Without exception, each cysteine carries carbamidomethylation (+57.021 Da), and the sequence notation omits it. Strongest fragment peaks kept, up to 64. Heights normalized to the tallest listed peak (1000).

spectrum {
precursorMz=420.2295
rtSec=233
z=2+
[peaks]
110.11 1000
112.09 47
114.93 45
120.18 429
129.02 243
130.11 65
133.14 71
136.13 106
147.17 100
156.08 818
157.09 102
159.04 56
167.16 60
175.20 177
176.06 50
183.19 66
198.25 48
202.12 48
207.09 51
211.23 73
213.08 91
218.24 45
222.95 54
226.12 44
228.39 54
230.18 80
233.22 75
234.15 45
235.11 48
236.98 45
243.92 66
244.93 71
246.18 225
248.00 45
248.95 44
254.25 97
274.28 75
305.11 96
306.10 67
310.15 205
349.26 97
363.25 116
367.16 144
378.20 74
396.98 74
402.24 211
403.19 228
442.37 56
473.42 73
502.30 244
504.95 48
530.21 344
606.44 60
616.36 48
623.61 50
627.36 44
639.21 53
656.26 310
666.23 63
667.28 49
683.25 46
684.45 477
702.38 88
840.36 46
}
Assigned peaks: 156.08 -> y1; 213.08 -> y2; 310.15 -> y3; 683.25 -> y6; 254.25 -> b2; 367.16 -> b3; 530.21 -> b4; 627.36 -> b5; 684.45 -> b6; 349.26 -> b3-H2O; 129.02 -> a1; 226.12 -> a2; 502.30 -> a4; 110.11 -> Imm-H; 136.13 -> Imm-Y
Proposed peptide: RPLYPGH
Estimated confidence: 99%
Molecular formula: C39H58N12O9 | Calculated mass: 838.4450 Da | Error: -0.6 ppm | Share of listed intensity explained: 48% | Backbone bonds with an ion: 6 of 6 | Observed mass: 838.444 Da | Order not fixed by the main ion series: none

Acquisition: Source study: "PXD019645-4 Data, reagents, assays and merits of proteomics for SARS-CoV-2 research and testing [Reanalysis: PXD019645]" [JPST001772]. Proteins were digested with trypsin. Instrument = Orbitrap Fusion Lumos. MS2 resolution: low (0.5 m/z tolerance).